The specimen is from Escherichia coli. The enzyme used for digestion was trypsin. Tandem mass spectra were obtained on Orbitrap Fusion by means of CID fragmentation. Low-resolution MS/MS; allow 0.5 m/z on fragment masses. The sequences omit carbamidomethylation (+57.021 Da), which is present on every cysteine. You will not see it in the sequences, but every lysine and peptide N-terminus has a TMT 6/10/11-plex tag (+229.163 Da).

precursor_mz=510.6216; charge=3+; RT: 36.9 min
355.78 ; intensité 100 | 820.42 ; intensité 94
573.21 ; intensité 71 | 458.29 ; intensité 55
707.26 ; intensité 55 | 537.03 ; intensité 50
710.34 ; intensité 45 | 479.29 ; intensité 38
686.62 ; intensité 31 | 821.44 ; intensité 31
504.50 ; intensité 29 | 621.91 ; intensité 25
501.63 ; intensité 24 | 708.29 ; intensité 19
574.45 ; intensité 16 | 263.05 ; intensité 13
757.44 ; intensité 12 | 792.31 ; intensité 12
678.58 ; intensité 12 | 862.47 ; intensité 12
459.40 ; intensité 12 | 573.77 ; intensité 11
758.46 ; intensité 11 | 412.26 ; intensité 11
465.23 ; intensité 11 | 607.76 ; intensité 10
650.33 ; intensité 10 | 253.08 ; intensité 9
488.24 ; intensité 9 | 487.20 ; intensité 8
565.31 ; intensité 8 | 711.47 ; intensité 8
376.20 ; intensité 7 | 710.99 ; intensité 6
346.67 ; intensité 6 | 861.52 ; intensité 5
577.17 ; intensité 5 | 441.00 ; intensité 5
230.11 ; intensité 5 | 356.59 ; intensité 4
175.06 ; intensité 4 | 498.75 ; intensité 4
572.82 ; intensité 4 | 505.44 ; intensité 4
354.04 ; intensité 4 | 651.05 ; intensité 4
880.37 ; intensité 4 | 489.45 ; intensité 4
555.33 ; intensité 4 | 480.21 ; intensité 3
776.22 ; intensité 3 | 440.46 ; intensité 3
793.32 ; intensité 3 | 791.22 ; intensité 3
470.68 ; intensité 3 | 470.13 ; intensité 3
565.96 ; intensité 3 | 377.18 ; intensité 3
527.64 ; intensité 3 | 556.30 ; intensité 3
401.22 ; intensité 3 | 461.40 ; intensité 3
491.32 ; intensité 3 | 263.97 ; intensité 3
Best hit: WAYGIHDGLLR
Confidence: very high
PTMs: only the fixed ones
Formula: C69[13C]4H109N18[15N]O17
Calculated monoisotopic mass: 1528.8353 Da
Precursor error: +5.0 ppm
Cleavages seen: 9 of 10
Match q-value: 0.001
Taxon: Escherichia coli
Precursor neutral mass: 1528.843 Da
Termini: one end was not made by the enzyme
Order not shown by the fragments: W1-A2
Interpreted peaks: y1 175.06; y6²⁺ 355.78; y3 401.22; y7²⁺ 412.26; y4 458.29; y4+i 459.40; b6²⁺ 479.29; b2 487.20; b7²⁺ 537.03; y5-H2O 555.33; b8²⁺ 565.31; y5 573.21; b9²⁺ 621.91; b3 650.33; b10²⁺ 678.58; b4 707.26; b4+i 708.29; y6 710.34; b5 820.42; b5+i 821.44; y8-H2O 862.47; y8 880.37